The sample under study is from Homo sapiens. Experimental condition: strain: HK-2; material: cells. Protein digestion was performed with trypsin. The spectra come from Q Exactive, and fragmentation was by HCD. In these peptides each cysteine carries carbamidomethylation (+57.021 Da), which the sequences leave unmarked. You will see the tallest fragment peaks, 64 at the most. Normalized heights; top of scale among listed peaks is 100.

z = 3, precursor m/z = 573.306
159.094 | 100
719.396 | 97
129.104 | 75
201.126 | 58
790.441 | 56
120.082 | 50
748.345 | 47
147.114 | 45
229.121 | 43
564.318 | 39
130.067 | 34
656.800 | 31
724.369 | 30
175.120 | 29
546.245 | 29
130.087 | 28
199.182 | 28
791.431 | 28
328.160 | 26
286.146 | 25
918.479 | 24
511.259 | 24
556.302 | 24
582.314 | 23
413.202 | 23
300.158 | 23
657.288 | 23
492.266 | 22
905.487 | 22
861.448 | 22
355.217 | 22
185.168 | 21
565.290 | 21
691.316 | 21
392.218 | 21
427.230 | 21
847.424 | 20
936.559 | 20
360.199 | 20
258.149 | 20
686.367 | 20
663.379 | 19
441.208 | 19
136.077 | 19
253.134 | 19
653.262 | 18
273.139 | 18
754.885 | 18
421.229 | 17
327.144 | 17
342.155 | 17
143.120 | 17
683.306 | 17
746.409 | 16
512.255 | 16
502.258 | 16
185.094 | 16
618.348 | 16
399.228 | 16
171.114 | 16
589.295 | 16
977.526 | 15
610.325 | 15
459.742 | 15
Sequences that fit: {"QTDIAVNWAGGLHHAK": 0.75, "something unlisted": 0.25}
Measured neutral mass: 1716.896 Da
Annotation: 129.104 = y1-18; 130.087 = y1-17; 147.114 = y1; 159.094 = imm(W); 201.126 = y2-17; 300.158 = internal-DIA; 360.199 = y7^2; 492.266 = y4; 511.259 = b5-18; 610.325 = b6-18; 719.396 = y7; 724.369 = b7-18; 790.441 = y8